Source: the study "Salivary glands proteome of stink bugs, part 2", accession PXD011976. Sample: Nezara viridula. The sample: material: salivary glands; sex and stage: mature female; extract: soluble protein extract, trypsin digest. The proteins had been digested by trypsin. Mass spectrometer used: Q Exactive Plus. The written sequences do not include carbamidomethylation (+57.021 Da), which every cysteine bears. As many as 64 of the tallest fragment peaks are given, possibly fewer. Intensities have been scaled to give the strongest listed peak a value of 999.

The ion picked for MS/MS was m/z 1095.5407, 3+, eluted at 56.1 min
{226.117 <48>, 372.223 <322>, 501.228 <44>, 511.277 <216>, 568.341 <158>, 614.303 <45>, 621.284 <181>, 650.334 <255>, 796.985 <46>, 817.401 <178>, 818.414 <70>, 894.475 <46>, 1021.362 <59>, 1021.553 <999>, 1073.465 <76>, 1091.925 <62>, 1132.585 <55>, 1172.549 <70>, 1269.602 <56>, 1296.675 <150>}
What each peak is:
226.117  internal QP
372.223  y3
511.277  y9(2+)
568.341  y5
621.284  b5
650.334  internal PPQMPV
817.401  b7
1021.553  y9
1132.585  y10-NH3
1296.675  y11
ID: TLYNEPVPMINTMEQQVFQPPQMPVPQK
Posterior probability: 0.60
Neutral mass: 3283.600 Da